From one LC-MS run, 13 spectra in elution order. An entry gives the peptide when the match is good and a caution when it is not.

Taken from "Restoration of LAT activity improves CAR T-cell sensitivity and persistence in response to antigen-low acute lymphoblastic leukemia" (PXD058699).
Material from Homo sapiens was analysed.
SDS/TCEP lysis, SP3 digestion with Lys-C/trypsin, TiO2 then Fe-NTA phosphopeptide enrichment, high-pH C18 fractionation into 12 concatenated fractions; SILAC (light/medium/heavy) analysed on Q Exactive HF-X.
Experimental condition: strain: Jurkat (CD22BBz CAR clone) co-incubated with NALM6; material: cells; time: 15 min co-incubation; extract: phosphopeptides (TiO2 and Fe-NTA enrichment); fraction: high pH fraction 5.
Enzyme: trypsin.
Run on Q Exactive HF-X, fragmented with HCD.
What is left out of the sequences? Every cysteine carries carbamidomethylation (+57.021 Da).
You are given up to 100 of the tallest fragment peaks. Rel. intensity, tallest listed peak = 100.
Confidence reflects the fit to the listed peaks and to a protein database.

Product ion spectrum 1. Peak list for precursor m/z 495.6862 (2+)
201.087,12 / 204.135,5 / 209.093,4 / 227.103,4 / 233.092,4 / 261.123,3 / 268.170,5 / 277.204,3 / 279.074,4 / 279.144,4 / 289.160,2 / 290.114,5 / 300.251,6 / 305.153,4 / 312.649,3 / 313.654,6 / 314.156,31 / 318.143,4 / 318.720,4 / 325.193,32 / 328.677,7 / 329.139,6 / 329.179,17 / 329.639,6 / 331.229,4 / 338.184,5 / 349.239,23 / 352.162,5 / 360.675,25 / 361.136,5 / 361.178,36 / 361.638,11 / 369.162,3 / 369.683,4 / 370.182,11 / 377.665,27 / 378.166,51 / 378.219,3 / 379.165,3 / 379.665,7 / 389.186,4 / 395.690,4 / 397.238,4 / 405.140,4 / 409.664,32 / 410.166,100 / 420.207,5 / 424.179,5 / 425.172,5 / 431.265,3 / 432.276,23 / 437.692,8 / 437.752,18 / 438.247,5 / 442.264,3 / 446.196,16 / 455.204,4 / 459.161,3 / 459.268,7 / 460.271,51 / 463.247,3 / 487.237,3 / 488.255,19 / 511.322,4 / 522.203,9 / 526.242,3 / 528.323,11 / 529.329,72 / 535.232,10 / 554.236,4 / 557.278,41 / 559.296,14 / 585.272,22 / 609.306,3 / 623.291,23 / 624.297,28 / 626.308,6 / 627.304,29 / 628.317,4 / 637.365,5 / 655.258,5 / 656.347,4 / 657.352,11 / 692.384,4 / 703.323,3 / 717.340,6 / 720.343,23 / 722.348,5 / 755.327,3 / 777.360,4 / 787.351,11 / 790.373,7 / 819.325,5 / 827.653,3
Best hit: DGYS(+79.97)YGSR(+6.02)
Reliability: confident, 99%
Other possibilities: none close
Monoisotopic mass: 989.3587 Da | Measured neutral mass: 989.358 Da
Peak assignments: 557.278 is y5-H3PO4, 409.664 is y6 2+, 325.193 is y3, 360.675 is y6-H3PO4 2+, 720.343 is y6-H3PO4, 488.255 is y4, 655.258 is y5, 268.170 is y2, 279.144 is y5-H3PO4 2+, 389.186 is y7-H3PO4 2+, 405.140 is b4-H3PO4, 777.360 is y7-H3PO4

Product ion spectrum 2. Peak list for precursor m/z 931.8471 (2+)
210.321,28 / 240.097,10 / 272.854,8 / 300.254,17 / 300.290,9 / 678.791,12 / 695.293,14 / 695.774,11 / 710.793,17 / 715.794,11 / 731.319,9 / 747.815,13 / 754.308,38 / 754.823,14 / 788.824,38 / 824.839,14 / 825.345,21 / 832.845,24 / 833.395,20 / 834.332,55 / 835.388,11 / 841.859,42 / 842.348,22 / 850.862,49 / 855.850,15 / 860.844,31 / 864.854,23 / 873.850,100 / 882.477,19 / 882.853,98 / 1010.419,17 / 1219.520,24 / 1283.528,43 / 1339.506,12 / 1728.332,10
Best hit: STS(+79.97)SHGTDEM(+15.99)ESSSYR(+6.02)
Reliability: tentative, 40%
Other possibilities: S(+79.97)TSSHGTDEM(+15.99)ESSSYR(+6.02) (doubtful, 30%); STSS(+79.97)HGTDEM(+15.99)ESSSYR(+6.02) (doubtful, 15%)
The site of the modification is ambiguous.
Measured neutral mass: 1861.680 Da
Peak assignments under the best match: 882.853 is precursor-H3PO4 2+, 1283.528 is y11, 754.308 is y13 2+, 788.824 is y14-H3PO4 2+, 1219.520 is y11-CH4SO, 710.793 is y12 2+, 1010.419 is y8, 678.791 is y12-CH4SO 2+

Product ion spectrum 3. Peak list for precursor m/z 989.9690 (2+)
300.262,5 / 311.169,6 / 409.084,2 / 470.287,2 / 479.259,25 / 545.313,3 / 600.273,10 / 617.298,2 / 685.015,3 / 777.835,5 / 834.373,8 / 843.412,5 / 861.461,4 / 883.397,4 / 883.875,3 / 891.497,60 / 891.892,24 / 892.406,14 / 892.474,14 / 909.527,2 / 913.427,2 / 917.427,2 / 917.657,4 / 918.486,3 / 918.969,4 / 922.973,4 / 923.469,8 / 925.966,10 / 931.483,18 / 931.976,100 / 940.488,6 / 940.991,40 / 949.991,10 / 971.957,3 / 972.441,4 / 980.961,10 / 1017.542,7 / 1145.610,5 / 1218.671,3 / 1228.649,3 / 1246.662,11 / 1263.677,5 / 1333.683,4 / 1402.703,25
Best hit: R(+6.02)GPEVTSQGVQTSS(+79.97)PACK(+4.03)
Reliability: confident, 98%
Other possibilities: none close
Monoisotopic mass: 1977.9224 Da | Measured neutral mass: 1977.923 Da
Peak assignments: 940.991 is precursor-H3PO4 2+, 479.259 is y4, 1402.703 is b14-H3PO4, 1246.662 is b12, 980.961 is precursor-H2O 2+, 1017.542 is b10, 311.169 is y2, 1145.610 is b11, 861.461 is b8, 1333.683 is b13, 545.313 is b5, 918.486 is b9, 1228.649 is b12-H2O

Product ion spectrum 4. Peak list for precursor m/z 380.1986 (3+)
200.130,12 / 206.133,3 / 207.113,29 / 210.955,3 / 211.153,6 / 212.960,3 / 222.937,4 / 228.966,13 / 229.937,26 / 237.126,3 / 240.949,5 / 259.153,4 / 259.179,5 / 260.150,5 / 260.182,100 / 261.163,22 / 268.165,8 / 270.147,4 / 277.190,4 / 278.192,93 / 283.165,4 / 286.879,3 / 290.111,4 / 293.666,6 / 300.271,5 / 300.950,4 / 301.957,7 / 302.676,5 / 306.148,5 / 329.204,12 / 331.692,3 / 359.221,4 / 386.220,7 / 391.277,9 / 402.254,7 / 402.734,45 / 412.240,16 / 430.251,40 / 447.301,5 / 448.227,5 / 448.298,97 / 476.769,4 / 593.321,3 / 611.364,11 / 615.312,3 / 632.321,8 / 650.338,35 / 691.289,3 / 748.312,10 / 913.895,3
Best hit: R(+6.02)PS(+79.97)TYGIPR(+6.02)
Reliability: leaning, 80%
Other possibilities: R(+6.02)PST(+79.97)YGIPR(+6.02) (doubtful, 15%)
The site of the modification is ambiguous.
Measured neutral mass: 1137.574 Da
Peak assignments under the best match: 260.182 is b2, 448.298 is y4, 278.192 is y2, 430.251 is b4-H3PO4, 650.338 is b6-H3PO4, 261.163 is y2-NH3, 329.204 is b3-H3PO4, 611.364 is y5, 748.312 is b6, 391.277 is y3, 268.165 is GIP internal, 691.289 is b5, 593.321 is b5-H3PO4

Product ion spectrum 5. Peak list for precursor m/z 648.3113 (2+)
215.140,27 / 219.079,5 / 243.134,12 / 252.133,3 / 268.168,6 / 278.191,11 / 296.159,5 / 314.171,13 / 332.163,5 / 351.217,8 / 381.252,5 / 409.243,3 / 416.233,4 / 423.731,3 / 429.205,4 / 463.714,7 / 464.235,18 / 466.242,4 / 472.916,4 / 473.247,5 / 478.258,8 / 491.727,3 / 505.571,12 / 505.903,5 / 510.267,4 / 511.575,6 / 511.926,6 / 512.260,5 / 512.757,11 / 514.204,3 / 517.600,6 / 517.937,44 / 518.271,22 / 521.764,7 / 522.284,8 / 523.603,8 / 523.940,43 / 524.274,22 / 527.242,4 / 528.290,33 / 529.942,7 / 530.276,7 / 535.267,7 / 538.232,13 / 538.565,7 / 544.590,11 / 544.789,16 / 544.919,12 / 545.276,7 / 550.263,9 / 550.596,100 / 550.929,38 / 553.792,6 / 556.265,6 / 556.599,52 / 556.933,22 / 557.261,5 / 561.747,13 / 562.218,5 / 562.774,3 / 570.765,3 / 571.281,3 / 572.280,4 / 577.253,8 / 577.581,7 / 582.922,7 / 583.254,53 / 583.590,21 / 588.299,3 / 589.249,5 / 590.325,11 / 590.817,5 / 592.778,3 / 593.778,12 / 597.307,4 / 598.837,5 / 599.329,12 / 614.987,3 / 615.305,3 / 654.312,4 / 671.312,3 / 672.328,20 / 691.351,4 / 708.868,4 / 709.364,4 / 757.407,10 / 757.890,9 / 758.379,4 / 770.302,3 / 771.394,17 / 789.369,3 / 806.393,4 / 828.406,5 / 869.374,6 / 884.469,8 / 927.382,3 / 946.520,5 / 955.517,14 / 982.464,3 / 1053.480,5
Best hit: EIAIVHS(+79.97)DAEK(+4.03)
Reliability: confident, 99%
Other possibilities: none close
Monoisotopic mass: 1294.6108 Da | Measured neutral mass: 1294.608 Da
Peak assignments: 215.140 is a2, 672.328 is y6-H3PO4, 771.394 is y7-H3PO4, 955.517 is y9-H3PO4, 314.171 is b3, 243.134 is b2, 599.329 is precursor-H3PO4 2+, 884.469 is y8-H3PO4, 478.258 is y9-H3PO4 2+, 351.217 is y3, 535.267 is y5-H3PO4, 869.374 is y7, 296.159 is b3-H2O, 1053.480 is y9, 466.242 is y4, 527.242 is y9 2+, 409.243 is b4-H2O, 982.464 is y8, 927.382 is b8-H2O, 491.727 is y8 2+, 770.302 is y6

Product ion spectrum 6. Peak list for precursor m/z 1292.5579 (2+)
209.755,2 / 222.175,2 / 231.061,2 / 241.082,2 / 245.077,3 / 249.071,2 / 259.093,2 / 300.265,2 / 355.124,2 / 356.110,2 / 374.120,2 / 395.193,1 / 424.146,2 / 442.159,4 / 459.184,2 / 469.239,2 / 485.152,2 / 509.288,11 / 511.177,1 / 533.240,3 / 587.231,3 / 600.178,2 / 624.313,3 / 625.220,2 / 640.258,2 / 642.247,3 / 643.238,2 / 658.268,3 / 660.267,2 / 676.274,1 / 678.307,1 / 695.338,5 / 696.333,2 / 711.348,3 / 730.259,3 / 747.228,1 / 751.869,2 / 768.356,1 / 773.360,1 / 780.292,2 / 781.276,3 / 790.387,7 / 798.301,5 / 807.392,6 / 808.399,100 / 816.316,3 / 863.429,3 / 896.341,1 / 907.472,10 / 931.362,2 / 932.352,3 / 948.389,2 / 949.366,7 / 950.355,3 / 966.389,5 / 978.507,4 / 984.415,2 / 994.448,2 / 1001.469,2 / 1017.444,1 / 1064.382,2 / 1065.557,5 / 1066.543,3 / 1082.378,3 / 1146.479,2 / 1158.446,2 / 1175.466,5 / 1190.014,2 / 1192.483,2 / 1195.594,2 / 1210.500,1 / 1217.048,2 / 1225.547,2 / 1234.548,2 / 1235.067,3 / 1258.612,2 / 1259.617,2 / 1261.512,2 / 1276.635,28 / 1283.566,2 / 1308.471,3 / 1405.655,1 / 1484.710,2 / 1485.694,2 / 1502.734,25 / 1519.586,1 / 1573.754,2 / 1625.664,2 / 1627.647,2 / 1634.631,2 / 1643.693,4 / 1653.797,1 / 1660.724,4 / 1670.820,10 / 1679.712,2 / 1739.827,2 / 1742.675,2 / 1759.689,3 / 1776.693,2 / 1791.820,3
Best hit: QENSSNSS(+79.97)PAPEPNSAVPSDGTEAK(+4.03)
Reliability: fairly confident, 95%
Other possibilities: none close
Monoisotopic mass: 2583.0912 Da | Measured neutral mass: 2583.101 Da
Peak assignments: 808.399 is y8, 1276.635 is y13, 1502.734 is y15, 509.288 is y5, 907.472 is y9, 1670.820 is y17, 790.387 is y8-H2O, 978.507 is y10, 442.159 is b4-NH3, 1759.689 is b17-NH3, 624.313 is y6, 816.316 is b8-H3PO4, 587.231 is PSDGTE internal, 711.348 is y7, 730.259 is b7-NH3, 642.247 is b6-H2O, 1308.471 is b12, 1082.378 is b10, 1484.710 is y15-H2O, 469.239 is PNSAV internal, 222.175 is y2, 241.082 is b2-NH3, 643.238 is b6-NH3, 1259.617 is y13-NH3, 1258.612 is y13-H2O, 660.267 is b6, 1485.694 is y15-NH3, 355.124 is b3-NH3, 459.184 is b4, 1283.566 is precursor-H2O 2+, 1776.693 is b17, 1739.827 is y18-H3PO4, 751.869 is y15 2+, 1573.754 is y16, 984.415 is b10-H3PO4, 1064.382 is b10-H2O, 1405.655 is y14, 1653.797 is y17-NH3, 1210.500 is b12-H3PO4, 1519.586 is b14, 395.193 is PAPE internal

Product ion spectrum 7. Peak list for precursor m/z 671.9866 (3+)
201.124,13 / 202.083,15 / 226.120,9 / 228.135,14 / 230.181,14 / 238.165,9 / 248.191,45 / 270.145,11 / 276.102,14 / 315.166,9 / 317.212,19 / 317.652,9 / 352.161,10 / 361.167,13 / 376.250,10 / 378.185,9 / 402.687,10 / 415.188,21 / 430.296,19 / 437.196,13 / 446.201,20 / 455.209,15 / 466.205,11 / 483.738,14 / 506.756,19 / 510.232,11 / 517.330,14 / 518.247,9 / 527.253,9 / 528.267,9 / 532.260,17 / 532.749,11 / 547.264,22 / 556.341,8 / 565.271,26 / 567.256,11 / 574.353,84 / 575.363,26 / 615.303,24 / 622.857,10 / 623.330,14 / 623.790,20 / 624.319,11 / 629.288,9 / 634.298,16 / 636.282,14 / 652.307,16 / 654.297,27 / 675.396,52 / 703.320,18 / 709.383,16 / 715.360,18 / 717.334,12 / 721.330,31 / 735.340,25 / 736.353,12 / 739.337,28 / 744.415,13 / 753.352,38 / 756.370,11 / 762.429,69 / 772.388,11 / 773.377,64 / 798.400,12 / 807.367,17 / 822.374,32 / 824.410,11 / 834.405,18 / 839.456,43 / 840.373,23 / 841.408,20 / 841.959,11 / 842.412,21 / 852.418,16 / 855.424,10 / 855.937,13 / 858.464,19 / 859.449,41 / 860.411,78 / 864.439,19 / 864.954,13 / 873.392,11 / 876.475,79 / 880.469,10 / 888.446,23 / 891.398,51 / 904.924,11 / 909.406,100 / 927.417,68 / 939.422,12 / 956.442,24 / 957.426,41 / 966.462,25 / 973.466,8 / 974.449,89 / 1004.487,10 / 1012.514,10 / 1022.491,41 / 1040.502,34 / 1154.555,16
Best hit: STPSHGSVSSLNSTGSLS(+79.97)PK(+4.03)
Reliability: confident, 99%
Other possibilities: none close
Monoisotopic mass: 2012.9354 Da | Measured neutral mass: 2012.938 Da
Peak assignments: 909.406 is b10-H2O, 974.449 is y9, 574.353 is y6-H3PO4, 876.475 is y9-H3PO4, 860.411 is y8, 762.429 is y8-H3PO4, 927.417 is b10, 773.377 is y7, 675.396 is y7-H3PO4, 248.191 is y2, 1022.491 is b11-H2O, 957.426 is y9-NH3, 753.352 is b8, 1040.502 is b11, 822.374 is b9-H2O, 654.297 is b7, 565.271 is PSHGSV internal, 735.340 is b8-H2O, 956.442 is y9-H2O, 615.303 is y5, 840.373 is b9, 842.412 is y8-H2O, 415.188 is y3, 317.212 is y3-H3PO4, 864.439 is y18-H3PO4 2+, 430.296 is y4-H3PO4, 715.360 is y14-H2O 2+, 1154.555 is b12, 455.209 is b10-H2O 2+, 202.083 is NS internal, 517.330 is y5-H3PO4, 228.135 is LN internal, 230.181 is y2-H2O, 636.282 is b7-H2O, 201.124 is SL internal, 510.232 is b5, 904.924 is y18-NH3 2+, 567.256 is b6, 466.205 is PSHGS internal, 315.166 is SLN internal, 528.267 is y4, 378.185 is y7-H2O 2+

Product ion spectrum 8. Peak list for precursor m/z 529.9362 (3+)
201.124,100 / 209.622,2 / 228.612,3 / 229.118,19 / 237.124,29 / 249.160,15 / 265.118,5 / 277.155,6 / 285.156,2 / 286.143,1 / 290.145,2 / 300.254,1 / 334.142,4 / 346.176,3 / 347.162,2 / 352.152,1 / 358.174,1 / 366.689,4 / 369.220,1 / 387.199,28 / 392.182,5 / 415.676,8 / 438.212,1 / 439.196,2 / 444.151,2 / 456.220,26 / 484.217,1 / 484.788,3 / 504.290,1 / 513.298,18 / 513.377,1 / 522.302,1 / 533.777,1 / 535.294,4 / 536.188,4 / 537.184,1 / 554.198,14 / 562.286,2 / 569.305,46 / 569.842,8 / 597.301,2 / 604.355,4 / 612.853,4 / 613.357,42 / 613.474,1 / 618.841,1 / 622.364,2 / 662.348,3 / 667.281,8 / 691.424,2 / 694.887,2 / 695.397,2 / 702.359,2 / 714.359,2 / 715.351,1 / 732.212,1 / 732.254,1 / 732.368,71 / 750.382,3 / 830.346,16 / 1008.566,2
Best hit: TYSLGS(+79.97)ALR(+6.02)PSTSR(+6.02)
Reliability: leaning, 65%
Other possibilities: TYSLGSALR(+6.02)PS(+79.97)TSR(+6.02) (doubtful, 25%)
The site of the modification is ambiguous.
Measured neutral mass: 1586.787 Da
Peak assignments under the best match: 613.357 is y12-H3PO4 2+, 237.124 is a2, 513.298 is y10-H3PO4 2+, 569.842 is y11-H3PO4 2+, 277.155 is y5 2+, 265.118 is b2, 334.142 is b3-H2O, 535.294 is y5-H2O, 484.788 is y9-H3PO4 2+, 662.348 is y12 2+, 694.887 is y13-H3PO4 2+, 562.286 is y10 2+, 352.152 is b3, 533.777 is y9 2+, 618.841 is y11 2+, 369.220 is y3, 286.143 is PST internal

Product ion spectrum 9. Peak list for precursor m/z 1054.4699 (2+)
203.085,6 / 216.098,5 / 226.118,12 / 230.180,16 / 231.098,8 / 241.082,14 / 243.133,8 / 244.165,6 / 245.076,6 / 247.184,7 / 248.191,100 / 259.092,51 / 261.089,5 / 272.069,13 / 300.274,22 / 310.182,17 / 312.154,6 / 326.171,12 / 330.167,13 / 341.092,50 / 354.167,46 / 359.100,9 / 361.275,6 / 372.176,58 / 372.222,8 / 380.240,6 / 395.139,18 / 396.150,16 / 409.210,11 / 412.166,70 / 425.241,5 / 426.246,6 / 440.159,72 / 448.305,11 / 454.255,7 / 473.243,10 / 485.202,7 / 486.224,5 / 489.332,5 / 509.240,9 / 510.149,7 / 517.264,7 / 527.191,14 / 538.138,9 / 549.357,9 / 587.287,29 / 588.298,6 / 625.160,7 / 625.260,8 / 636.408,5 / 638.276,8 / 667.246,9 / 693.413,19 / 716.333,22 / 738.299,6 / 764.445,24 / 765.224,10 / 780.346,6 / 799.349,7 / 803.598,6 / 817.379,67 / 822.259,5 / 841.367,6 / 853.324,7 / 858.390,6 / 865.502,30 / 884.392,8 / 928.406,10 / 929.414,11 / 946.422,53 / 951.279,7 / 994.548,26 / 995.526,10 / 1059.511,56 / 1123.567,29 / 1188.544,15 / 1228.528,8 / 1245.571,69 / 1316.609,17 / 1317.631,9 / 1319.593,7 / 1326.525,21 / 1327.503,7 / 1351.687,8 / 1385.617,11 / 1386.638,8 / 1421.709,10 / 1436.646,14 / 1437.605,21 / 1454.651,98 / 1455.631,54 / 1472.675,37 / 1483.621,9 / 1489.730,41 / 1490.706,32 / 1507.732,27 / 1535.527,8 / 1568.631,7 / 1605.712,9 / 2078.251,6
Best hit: EELMS(+79.97)SDLEETAGSTSIPK(+4.03)
Reliability: leaning, 65%
Other possibilities: EELMSS(+79.97)DLEETAGSTSIPK(+4.03) (doubtful, 35%)
The site of the modification is ambiguous.
Measured neutral mass: 2106.925 Da
Peak assignments under the best match: 248.191 is y2, 372.176 is b3, 259.092 is b2, 354.167 is b3-H2O, 865.502 is y9, 1123.567 is y11, 1507.732 is y15-H3PO4, 994.548 is y10, 764.445 is y8, 693.413 is y7, 230.180 is y2-H2O, 241.082 is b2-H2O, 448.305 is y4, 1421.709 is y14-NH3, 1605.712 is y15, 549.357 is y5, 231.098 is a2, 1351.687 is y13, 485.202 is b4-H2O, 361.275 is y3, 216.098 is AGS internal

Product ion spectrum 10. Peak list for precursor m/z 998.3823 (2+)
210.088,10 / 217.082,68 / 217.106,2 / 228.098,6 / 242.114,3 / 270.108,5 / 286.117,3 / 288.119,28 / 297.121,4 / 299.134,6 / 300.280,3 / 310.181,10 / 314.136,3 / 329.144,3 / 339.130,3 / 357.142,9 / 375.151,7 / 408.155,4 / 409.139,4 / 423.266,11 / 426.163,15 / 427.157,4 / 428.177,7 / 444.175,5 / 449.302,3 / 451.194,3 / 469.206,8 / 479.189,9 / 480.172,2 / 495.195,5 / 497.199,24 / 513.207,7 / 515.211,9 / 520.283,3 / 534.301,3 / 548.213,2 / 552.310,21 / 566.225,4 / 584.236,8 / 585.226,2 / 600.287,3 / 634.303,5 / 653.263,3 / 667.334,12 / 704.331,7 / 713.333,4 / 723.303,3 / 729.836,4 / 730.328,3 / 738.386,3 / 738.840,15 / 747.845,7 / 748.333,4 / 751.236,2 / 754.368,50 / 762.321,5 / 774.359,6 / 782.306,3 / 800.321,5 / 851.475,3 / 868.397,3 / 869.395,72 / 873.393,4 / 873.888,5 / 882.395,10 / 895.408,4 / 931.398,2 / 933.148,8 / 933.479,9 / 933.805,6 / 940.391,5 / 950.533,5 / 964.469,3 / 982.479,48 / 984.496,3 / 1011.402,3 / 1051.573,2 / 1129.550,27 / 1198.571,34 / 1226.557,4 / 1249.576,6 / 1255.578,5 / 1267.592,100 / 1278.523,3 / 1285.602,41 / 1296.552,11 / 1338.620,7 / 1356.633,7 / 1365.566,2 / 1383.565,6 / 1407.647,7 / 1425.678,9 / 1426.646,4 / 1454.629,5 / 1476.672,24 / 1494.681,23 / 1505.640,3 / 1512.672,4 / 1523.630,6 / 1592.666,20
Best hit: TDASS(+79.97)ASS(+79.97)FLDSDELER(+6.02)
Reliability: confident, 98%
Other possibilities: none close
Monoisotopic mass: 1994.7491 Da | Measured neutral mass: 1994.750 Da
Peak assignments: 869.395 is y7, 217.082 is b2, 754.368 is y6, 982.479 is y8, 1285.602 is y11-H3PO4, 1198.571 is y10-H3PO4, 288.119 is b3, 1129.550 is y9, 552.310 is y4, 667.334 is y5, 423.266 is y3, 1296.552 is y10, 310.181 is y2, 515.211 is b6-H3PO4, 357.142 is b4-H2O, 1356.633 is y12-H3PO4, 375.151 is b4, 1383.565 is y11, 1523.630 is y13-H3PO4, 270.108 is b3-H2O, 1454.629 is y12, 444.175 is b5-H3PO4, 762.321 is y13-H3PO4 2+, 964.469 is y8-H2O, 534.301 is y4-H2O, 1278.523 is y10-H2O, 1365.566 is y11-H2O

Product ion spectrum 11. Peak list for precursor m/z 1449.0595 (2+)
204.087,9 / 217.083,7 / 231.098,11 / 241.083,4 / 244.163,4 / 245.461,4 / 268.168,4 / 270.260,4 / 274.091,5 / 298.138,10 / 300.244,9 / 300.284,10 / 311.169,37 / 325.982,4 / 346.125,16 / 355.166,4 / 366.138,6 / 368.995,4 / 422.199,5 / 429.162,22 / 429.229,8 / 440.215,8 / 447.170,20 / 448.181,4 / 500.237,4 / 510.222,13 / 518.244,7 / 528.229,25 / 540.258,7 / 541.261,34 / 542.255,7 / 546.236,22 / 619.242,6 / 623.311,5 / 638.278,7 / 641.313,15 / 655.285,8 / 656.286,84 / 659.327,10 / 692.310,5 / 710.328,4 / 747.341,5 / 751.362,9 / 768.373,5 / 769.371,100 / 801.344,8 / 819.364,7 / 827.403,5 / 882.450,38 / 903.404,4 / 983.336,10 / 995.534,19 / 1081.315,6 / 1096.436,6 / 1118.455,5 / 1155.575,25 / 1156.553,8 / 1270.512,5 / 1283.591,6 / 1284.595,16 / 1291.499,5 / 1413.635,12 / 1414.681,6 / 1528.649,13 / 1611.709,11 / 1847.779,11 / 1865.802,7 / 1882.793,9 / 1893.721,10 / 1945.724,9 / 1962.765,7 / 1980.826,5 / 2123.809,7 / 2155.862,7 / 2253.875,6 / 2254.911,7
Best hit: TEDTVLCSS(+79.97)DT(+79.97)DEECLIIDTECK(+4.03)
Reliability: tentative, 60%
Other possibilities: TEDTVLCS(+79.97)SDT(+79.97)DEECLIIDTECK(+4.03) (doubtful, 30%); TEDTVLCS(+79.97)S(+79.97)DTDEECLIIDTECK(+4.03) (doubtful, 10%)
The site of the modification is ambiguous.
Measured neutral mass: 2896.104 Da
Peak assignments under the best match: 769.371 is y6, 656.286 is y5, 882.450 is y7, 311.169 is y2, 541.261 is y4, 1155.575 is y9, 528.229 is b5-H2O, 429.162 is b4-H2O, 546.236 is b5, 447.170 is b4, 995.534 is y8, 1284.595 is y10, 346.125 is b3, 641.313 is b6-H2O, 1413.635 is y11, 231.098 is b2, 1611.709 is y13-H3PO4, 1893.721 is y15-H3PO4, 659.327 is b6, 751.362 is y6-H2O, 801.344 is b7-H2O, 440.215 is y3, 819.364 is b7, 518.244 is a5, 638.278 is y5-H2O, 217.083 is DT internal, 2253.875 is y18-H3PO4, 422.199 is y3-H2O

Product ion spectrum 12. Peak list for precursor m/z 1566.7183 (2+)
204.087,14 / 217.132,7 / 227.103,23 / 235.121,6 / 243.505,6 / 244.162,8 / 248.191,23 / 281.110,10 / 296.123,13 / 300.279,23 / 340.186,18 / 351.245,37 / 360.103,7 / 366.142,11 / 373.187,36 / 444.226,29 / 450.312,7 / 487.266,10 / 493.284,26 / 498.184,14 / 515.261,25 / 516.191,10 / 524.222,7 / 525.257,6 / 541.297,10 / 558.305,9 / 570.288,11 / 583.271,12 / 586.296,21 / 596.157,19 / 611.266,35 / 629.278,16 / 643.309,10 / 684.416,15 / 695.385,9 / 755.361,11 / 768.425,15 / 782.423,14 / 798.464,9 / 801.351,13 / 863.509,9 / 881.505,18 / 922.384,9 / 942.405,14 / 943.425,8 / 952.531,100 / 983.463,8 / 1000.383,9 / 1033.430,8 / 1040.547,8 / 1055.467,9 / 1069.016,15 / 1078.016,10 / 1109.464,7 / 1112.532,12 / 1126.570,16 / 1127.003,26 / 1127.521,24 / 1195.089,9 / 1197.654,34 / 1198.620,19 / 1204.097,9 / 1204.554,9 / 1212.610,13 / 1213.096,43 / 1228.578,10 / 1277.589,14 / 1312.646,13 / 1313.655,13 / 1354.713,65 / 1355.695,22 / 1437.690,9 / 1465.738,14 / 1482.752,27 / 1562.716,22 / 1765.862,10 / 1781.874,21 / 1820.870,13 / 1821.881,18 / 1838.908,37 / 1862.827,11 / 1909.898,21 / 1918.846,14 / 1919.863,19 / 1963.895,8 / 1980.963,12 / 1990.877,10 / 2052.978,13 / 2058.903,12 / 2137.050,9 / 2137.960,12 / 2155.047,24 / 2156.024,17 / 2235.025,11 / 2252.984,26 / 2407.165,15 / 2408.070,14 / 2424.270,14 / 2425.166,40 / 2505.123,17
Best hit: S(+79.97)DSPEIPFQAAAGPSDGLDASSPGNSFVGLR(+6.02)
Reliability: tentative, 60%
Other possibilities: SDS(+79.97)PEIPFQAAAGPSDGLDASSPGNSFVGLR(+6.02) (doubtful, 25%); SDSPEIPFQAAAGPSDGLDASS(+79.97)PGNSFVGLR(+6.02) (doubtful, 10%)
The site of the modification is ambiguous.
Measured neutral mass: 3131.422 Da
Peak assignments under the best match: 952.531 is y9, 351.245 is y3, 1838.908 is y19, 373.187 is PFQ internal, 611.266 is b6-H3PO4, 1197.654 is y12, 444.226 is PFQA internal, 1482.752 is y15, 515.261 is PFQAA internal, 586.296 is PFQAAA internal, 1781.874 is y18, 1909.898 is y20, 596.157 is b5, 1821.881 is y19-NH3, 340.186 is PEI internal, 684.416 is y6, 2407.165 is y25-NH3, 498.184 is b5-H3PO4, 1465.738 is y15-NH3, 1820.870 is y19-H2O, 1313.655 is y13 isotope, 1312.646 is y13, 1212.610 is y25 2+, 1980.963 is y21, 1204.097 is y25-NH3 2+, 798.464 is y7, 1437.690 is b15-H3PO4, 983.463 is b9-H3PO4, 450.312 is y4

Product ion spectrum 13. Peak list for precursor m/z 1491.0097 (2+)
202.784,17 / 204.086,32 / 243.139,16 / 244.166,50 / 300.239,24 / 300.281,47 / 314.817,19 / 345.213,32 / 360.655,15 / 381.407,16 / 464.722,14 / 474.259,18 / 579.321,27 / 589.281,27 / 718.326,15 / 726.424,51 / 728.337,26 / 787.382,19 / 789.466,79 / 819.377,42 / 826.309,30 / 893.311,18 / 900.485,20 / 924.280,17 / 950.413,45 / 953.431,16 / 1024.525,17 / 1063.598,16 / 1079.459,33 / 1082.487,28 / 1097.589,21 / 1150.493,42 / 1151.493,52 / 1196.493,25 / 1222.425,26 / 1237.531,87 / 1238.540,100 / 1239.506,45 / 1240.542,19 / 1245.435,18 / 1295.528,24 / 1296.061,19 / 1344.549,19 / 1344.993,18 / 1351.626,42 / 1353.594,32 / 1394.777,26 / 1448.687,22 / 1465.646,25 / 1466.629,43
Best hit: VVFS(+79.97)S(+79.97)DES(+79.97)S(+79.97)EEDLSAEMTEDETPK
Reliability: leaning, 80%
Other possibilities: none close
Measured neutral mass: 2980.005 Da
Peak assignments: 1238.540 is y11 isotope, 1237.531 is y11, 1151.493 is y10 isotope, 244.166 is y2, 950.413 is y8, 1150.493 is y10, 819.377 is y7, 1079.459 is y9, 345.213 is y3, 826.309 is b7-H3PO4, 589.281 is y5, 1465.646 is y13, 474.259 is y4, 924.280 is b7, 718.326 is y6